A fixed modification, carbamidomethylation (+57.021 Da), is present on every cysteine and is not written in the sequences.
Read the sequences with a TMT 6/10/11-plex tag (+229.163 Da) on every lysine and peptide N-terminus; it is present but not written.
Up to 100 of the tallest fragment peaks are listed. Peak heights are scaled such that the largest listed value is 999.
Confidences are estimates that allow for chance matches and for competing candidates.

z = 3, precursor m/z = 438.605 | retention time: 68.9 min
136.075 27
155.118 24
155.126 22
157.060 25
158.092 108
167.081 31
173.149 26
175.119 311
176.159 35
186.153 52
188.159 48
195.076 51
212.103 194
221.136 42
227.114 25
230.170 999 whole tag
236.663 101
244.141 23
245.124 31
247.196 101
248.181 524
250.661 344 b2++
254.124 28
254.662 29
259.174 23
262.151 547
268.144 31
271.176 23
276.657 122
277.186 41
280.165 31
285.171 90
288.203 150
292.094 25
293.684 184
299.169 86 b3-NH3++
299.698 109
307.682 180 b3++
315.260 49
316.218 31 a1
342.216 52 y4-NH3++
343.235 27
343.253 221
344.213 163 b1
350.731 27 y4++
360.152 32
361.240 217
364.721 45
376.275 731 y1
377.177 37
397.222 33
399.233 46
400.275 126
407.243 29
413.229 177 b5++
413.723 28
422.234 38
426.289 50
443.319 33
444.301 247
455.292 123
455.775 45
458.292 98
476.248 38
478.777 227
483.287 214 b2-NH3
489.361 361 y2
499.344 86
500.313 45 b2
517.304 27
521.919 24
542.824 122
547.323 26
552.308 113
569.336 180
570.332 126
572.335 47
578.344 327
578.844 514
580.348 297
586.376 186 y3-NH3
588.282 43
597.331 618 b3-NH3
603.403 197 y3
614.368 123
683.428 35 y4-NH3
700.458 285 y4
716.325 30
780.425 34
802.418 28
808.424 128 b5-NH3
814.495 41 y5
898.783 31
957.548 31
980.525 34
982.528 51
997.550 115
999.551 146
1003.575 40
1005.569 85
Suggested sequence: NRNPNLK - 0.99
Chemical formula: C51[13C]8H102N16[15N]2O15
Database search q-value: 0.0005
Protein match: Chitinase-3-like protein 1 (CHI3L1, P36222)
Taxon: Homo sapiens
Order not shown by the fragments: none

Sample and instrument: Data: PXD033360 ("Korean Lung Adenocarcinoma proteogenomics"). The sample material stems from Homo sapiens. Peptides were produced with trypsin as the protease. MS2 spectra: HCD, acquired on Q Exactive.